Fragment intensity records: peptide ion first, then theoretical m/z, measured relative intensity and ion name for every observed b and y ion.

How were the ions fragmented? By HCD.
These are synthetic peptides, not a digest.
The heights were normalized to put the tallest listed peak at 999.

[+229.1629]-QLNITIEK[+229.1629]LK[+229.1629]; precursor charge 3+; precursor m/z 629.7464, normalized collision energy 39
358.229 999 b1
376.276 829 y1
765.505 739 y9++
585.356 629 b3
423.812 430 y3++
595.400 400 y6++
489.360 390 y2
708.963 350 y8++
471.313 340 b2
699.940 330 b8++
698.440 270 b4
488.334 220 y4++
799.488 210 b5
544.876 190 y5++
756.482 190 b9++
651.942 180 y7++
975.660 180 y4
1041.614 150 b7
1189.792 150 y6
846.618 130 y3
1088.744 100 y5
912.572 80 b6

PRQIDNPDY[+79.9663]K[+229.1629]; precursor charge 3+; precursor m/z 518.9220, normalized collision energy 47
376.276 999 y1
610.331 779 b5
254.161 699 b2
734.332 539 y3
619.305 460 y2
724.374 370 b6
416.196 300 y4++
382.220 290 b3

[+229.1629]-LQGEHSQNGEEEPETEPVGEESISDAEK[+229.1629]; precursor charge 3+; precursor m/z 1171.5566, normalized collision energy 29
1489.758 999 y12
784.363 929 b12++
1293.637 599 y10
1567.719 599 b12
1012.456 579 b16++
778.414 519 y5
745.383 440 y12++
576.355 340 y3
719.842 340 b11++
973.476 320 y16++
978.531 310 y7
1107.573 290 y8
655.320 240 b10++
897.411 240 b14++
794.436 210 b5
376.276 190 y1
1438.676 170 b11
891.498 160 y6
947.934 160 b15++
1110.516 160 b18++
1309.633 160 b10
691.382 150 y4
1236.616 130 y9
657.377 120 b4
1009.526 120 b7
1123.569 120 b8
1945.944 110 y16
832.889 100 b13++
881.468 100 b6
1060.982 100 b17++
1618.801 100 y13
1392.706 90 y11
562.288 80 b8++
590.799 80 b9++
1268.070 70 b21++
1719.849 70 y14
1203.548 60 b20++
471.313 50 b2
1139.027 50 b19++
1311.586 50 b22++
343.254 40 b1
1180.591 40 b9
1793.814 40 b14
809.904 30 y13++
1102.518 30 y18++
397.722 20 b5++
441.238 20 b6++
528.334 20 b3
647.322 20 y10++
1037.997 20 y17++
1368.128 20 b23++
1411.644 20 b24++
1469.157 20 b25++
1569.197 20 b27++
1848.891 20 y15
860.428 10 y14++
1195.550 10 y20++
1360.117 10 y23++

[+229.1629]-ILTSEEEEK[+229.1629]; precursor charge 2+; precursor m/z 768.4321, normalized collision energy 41
343.254 999 b1
376.276 729 y1
456.338 519 b2
505.318 280 y2
634.361 180 y3
902.503 180 b6
773.461 160 b5
1080.526 150 y7
1193.610 150 y8
763.404 140 y4
557.386 120 b3
644.418 120 b4
979.478 120 y6